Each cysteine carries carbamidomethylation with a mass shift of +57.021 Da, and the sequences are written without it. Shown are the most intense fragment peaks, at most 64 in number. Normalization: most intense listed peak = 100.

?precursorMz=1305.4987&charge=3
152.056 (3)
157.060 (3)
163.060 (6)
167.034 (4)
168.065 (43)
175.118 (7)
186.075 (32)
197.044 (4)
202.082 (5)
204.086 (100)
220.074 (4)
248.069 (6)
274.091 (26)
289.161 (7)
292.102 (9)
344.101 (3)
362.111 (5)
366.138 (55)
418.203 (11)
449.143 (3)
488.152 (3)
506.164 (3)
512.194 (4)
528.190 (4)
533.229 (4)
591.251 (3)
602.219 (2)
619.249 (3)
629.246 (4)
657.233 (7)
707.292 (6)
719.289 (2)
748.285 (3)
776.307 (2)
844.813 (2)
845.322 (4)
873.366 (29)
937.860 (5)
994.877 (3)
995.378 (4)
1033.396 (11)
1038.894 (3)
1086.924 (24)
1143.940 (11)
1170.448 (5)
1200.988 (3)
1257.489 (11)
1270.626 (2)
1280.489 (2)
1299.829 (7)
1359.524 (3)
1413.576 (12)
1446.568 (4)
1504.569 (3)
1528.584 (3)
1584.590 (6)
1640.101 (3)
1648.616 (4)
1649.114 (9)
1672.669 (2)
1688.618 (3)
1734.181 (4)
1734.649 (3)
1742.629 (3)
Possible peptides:
* CSNSGIECDSSGTCINPSNWCDGVSHCPGGEDENR (prob. 0.99)
Backbone bonds with an ion: 26 of 34
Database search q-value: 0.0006
Observed mass: 3913.474 Da
Stretches of unproven order: C1-S2, C8-D9, G12-T13, C14-I15, P17-S18, G23-V24, G30-E31
Matched peaks:
m/z 175.118: y1
m/z 220.074: a2
m/z 248.069: b2
m/z 289.161: y2
m/z 344.101: b3-H2O
m/z 362.111: b3
m/z 418.203: y3
m/z 449.143: b4
m/z 488.152: b5-H2O
m/z 506.164: b5
m/z 533.229: y4
m/z 591.251: a6
m/z 602.219: b6-NH3
m/z 619.249: b6
m/z 629.246: y11++
m/z 707.292: y13++
m/z 719.289: y6
m/z 748.285: b7
m/z 776.307: y7
m/z 844.813: y15++
m/z 845.322: y15++ iso1
m/z 873.366: y8
m/z 937.860: y16++
m/z 994.877: y17++
m/z 995.378: y17++ iso1
m/z 1033.396: y9
m/z 1086.924: y19++
m/z 1143.940: y20++
m/z 1170.448: y10
m/z 1257.489: y11
m/z 1280.489: y22++
m/z 1299.829: p-NH3+++
m/z 1359.524: y24++
m/z 1413.576: y13
m/z 1446.568: y26++
m/z 1528.584: y14
m/z 1640.101: y29-NH3++
m/z 1648.616: y29++
m/z 1649.114: y29++ iso1
m/z 1688.618: y15
m/z 1742.629: b16

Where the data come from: The enzyme used for digestion was trypsin. Fragmentation technique: HCD.